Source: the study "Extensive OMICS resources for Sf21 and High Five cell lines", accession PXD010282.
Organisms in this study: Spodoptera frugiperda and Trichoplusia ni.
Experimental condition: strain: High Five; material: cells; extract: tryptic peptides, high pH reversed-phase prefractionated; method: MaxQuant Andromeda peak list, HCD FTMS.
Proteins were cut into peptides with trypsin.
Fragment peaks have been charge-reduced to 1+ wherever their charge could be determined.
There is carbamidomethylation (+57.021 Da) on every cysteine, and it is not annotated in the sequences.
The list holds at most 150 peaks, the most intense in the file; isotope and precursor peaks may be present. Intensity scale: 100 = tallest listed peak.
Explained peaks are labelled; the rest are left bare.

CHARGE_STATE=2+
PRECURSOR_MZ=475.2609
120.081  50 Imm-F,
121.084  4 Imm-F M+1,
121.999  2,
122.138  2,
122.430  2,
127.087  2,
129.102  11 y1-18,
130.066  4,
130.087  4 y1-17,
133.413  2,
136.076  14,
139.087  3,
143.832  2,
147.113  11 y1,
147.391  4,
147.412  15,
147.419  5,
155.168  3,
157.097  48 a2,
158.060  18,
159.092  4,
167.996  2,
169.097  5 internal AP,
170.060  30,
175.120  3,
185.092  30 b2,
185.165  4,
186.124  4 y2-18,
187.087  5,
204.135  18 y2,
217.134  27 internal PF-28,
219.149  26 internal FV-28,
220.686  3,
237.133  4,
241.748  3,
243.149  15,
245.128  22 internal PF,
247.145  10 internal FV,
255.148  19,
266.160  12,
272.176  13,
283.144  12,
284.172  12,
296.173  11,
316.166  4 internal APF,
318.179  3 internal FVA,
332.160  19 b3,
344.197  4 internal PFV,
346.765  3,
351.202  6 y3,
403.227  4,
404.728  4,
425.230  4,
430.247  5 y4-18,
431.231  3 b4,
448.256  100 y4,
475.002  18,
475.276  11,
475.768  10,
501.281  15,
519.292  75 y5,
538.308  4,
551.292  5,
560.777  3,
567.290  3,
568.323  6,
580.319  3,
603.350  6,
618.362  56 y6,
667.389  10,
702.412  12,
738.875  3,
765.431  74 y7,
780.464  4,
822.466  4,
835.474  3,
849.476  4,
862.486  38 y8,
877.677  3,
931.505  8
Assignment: SPFVAPFGK
ID confidence: secure
Runners-up: nothing close
Modifications: none; Formula: C47H68N10O11; Calculated mass: 948.5069 Da; Mass error: +0.4 ppm; Explained intensity: 63%; Bond coverage: 8 of 8; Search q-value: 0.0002; Source protein: RNA helicase (LOC113495785, A0A7E5VQB6); Species: Trichoplusia ni; Neutral mass: 948.507 Da; Stretches of unproven order: none